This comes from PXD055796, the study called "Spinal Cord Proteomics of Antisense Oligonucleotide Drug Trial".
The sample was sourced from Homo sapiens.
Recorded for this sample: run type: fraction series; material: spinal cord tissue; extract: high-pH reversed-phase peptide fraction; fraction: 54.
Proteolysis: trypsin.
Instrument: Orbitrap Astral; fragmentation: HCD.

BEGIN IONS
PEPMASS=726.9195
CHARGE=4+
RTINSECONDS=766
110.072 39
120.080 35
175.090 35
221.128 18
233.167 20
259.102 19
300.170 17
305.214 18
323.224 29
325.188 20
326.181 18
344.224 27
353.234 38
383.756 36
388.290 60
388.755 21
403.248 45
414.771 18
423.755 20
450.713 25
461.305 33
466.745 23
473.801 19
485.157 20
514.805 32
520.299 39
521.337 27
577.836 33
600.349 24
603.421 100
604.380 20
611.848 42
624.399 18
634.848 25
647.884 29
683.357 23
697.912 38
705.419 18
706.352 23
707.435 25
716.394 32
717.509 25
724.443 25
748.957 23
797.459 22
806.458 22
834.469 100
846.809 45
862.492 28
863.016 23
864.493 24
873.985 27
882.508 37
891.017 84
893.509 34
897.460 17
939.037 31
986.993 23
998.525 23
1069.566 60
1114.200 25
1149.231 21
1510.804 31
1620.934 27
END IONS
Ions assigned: {"y9 2+": 705.419, "y10 2+": 748.957, "b3": 603.421, "b5 2+": 403.248, "b10 2+": 647.884, "b14 2+": 834.469, "b15 2+": 891.017, "y11-NH3 2+": 797.459, "y13-NH3 2+": 882.508, "immonium F": 120.080}
Assignment: GLK[TMTpro]MAATFIGNSTAIQELFK[TMTpro]R (55%)
Observed mass: 2903.649 Da